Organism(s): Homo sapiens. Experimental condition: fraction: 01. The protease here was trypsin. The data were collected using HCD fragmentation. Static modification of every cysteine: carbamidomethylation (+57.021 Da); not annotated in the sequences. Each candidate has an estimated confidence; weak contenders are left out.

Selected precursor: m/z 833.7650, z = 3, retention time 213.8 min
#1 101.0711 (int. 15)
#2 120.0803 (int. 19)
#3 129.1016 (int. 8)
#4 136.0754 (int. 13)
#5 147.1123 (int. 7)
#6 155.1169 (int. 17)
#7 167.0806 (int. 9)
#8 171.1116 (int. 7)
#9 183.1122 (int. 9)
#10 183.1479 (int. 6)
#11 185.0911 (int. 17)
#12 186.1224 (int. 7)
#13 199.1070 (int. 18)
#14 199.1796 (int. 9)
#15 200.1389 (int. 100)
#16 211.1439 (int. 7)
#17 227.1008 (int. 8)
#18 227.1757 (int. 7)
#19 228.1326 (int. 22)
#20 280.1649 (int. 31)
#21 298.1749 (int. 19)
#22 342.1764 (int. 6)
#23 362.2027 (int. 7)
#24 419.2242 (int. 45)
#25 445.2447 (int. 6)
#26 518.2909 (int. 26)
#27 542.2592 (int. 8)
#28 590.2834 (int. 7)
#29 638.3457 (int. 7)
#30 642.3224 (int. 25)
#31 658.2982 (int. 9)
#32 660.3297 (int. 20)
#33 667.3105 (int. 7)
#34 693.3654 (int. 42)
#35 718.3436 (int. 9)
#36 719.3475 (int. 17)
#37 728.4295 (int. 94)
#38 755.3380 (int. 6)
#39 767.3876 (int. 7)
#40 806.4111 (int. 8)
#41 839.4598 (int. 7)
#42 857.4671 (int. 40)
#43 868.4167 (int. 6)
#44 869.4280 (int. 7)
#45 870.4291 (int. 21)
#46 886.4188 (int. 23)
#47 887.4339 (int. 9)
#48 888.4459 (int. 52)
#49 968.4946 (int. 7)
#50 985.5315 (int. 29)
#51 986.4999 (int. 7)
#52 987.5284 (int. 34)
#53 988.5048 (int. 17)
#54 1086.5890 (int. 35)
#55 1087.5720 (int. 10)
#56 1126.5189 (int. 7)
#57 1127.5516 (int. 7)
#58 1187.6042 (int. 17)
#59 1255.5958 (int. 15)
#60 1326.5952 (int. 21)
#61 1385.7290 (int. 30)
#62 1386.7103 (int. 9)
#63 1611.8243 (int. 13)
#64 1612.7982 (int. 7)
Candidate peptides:
1. NIPSIFNTPEPTTTQEPLVGSQK isolated at M+1 (prob. 70%)
2. NIPSIFN[Deamidated]TPEPTTTQEPLVGSQK (prob. 15%)
Deamidation and a 13C precursor both add about 1 Da.
Neutral mass: 2498.273 Da (M+1 peak)
Peak assignments for the first candidate: 101.07 imm. Q; 120.08 imm. F; 129.10 y1-H2O; 147.11 y1; 167.08 int PS-H2O; 171.11 int TP-CO; 183.15 int IP-CO; 185.09 int PS; 199.11 int TP; 200.14 a2; 211.14 int IP; 227.10 int PE; 228.13 b2; 280.16 int IPS-H2O; 298.17 int IPS; 362.20 y3; 419.22 y4; 445.24 int PSIF; 518.29 y5; 658.30 int PTTTQE; 660.33 int PSIFNT; 693.37 y13++; 728.43 y7; 806.41 y15++; 839.46 y8-H2O; 857.47 y8; 870.43 b8-NH3; 968.49 y9-NH3; 985.53 y9; 1086.59 y10; 1127.55 y21-NH3++; 1187.60 y11; 1385.73 y13; 1611.82 y15